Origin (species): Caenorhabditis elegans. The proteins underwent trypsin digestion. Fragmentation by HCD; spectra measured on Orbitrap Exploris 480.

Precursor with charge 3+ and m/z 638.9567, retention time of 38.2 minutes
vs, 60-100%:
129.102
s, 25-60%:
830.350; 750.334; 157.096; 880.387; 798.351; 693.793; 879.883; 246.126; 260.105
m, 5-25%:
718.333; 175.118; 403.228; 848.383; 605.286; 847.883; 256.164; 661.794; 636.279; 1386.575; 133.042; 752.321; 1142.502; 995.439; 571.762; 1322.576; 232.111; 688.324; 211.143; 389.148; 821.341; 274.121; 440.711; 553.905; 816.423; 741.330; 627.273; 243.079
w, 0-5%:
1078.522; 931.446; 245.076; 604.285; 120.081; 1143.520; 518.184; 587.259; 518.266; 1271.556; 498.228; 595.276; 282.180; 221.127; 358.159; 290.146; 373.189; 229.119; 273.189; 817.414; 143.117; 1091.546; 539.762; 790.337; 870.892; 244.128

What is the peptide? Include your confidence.
GVVC[Carbamidomethyl]IDEFDKM[Oxidation]SDIDR
How sure: confident

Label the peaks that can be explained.
175.12	y1+
290.15	y2+
403.23	y3+
605.29	y5+
752.32	y6+
440.71	y7++
995.44	y8+
498.23	y8++
1142.50	y9+
571.76	y9++
1271.56	y10+
636.28	y10++
1386.58	y11+
693.79	y11++
750.33	y12++
830.35	y13++
553.91	y13+++
879.88	y14++
157.10	b2+
256.16	b3+
688.32	y6-CH4SO+
931.45	y8-CH4SO+
539.76	y9-CH4SO++
604.29	y10-CH4SO++
627.27	y10-H2O++
1322.58	y11-CH4SO+
661.79	y11-CH4SO++
718.33	y12-CH4SO++
741.33	y12-H2O++
798.35	y13-CH4SO++
821.34	y13-H2O++
847.88	y14-CH4SO++
129.10	a2+
229.12	int ID
232.11	int VC[Carbamidomethyl]-CO
244.13	int DK
245.08	int DE
246.13	int C[Carbamidomethyl]I-CO
260.11	int VC[Carbamidomethyl]
274.12	int C[Carbamidomethyl]I
358.16	int IDE
373.19	int VC[Carbamidomethyl]I
389.15	int C[Carbamidomethyl]ID
120.08	imm. F
133.04	imm. C(cam)
848.38	y14-CH4SO++ M+1
880.39	y14++ M+1